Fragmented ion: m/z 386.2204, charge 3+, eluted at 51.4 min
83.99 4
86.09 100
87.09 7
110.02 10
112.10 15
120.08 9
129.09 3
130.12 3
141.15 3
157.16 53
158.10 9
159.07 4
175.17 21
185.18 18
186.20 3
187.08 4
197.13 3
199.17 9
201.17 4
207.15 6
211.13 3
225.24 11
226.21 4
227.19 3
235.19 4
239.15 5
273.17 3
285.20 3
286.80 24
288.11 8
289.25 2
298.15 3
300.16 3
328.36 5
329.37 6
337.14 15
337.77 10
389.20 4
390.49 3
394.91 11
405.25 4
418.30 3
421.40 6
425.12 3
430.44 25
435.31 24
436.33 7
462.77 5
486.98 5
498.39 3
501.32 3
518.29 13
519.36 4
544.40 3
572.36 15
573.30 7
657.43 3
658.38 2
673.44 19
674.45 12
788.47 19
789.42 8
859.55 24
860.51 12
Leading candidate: ALIADTHFLR
Conf.: very high
Calculated mass: 1155.6400 Da
Error: -0.6 ppm
Explained intensity: 69%
Bond coverage: 8 of 9
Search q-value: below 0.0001
Protein: Uncharacterized protein (TGME49_248130, S8EVD1)
Location: 732-741
Taxon: Toxoplasma gondii
Neutral mass: 1155.639 Da
Fragment assignments: 86.09 imm L/I; 110.02 imm H; 120.08 imm F; 157.16 a2 or y1-H2O; 175.17 y1; 185.18 b2; 225.24 y5+++; 286.80 y4++; 288.11 y2; 337.14 y5++; 394.91 y6++; 418.30 y3-NH3; 430.44 y7++; 435.31 y3; 436.33 y3 iso1; 486.98 y8++; 572.36 y4; 573.30 y4 iso1; 673.44 y5; 788.47 y6; 789.42 y6 iso1; 859.55 y7; 860.51 y7 iso1

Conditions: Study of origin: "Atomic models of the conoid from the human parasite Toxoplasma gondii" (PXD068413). This one is from Toxoplasma gondii. Proteins were digested with trypsin. The peptides were measured on Orbitrap Eclipse. MS2 resolution: low (0.5 m/z tolerance).